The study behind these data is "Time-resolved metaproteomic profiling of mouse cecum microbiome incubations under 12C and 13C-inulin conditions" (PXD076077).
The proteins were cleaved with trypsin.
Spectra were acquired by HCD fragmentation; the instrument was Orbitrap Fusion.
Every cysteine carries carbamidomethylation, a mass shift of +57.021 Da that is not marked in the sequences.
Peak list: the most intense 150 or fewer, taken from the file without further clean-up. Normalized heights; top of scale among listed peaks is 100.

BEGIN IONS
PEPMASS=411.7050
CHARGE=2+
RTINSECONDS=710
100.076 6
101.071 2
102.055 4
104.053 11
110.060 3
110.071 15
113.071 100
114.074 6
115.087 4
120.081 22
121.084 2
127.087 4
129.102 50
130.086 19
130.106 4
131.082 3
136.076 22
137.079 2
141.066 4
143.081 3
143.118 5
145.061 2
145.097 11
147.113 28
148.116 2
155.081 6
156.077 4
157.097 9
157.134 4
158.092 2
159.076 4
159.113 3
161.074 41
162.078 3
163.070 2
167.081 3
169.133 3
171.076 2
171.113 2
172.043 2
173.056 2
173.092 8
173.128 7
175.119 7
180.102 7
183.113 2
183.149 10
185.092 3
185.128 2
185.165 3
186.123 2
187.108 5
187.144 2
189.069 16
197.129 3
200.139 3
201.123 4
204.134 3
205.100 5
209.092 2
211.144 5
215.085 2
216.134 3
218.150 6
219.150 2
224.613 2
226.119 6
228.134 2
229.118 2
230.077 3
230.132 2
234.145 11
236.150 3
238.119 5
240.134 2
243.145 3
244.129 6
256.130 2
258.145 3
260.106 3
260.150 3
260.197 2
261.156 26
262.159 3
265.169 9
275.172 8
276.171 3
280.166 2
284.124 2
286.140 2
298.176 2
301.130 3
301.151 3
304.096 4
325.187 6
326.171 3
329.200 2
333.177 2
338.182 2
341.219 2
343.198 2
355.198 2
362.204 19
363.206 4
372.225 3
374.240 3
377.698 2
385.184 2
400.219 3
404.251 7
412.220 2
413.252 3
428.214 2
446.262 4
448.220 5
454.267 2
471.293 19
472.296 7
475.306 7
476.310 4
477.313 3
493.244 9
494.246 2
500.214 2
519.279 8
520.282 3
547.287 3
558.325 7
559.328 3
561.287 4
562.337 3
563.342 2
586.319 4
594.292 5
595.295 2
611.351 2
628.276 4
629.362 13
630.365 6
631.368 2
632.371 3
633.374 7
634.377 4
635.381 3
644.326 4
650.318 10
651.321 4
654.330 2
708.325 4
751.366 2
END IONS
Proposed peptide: ATMDGLSK - high, 95%
PTMs: none
Error: +0.2 ppm
Backbone bonds with an ion: 6 of 7
Order not shown by the fragments: G5-L6
Assignments: 147.113 (y1), 234.145 (y2), 404.251 (y4), 519.279 (y5), 650.318 (y6), 751.366 (y7), 173.092 (b2), 129.102 (y1-18), 130.086 (y1-17), 216.134 (y2-18), 155.081 (b2-18), 145.097 (a2), 104.053 (M immonium), 130.106 (y1-18 iso1), 148.116 (y1 iso1), 520.282 (y5 iso1), 651.321 (y6 iso1)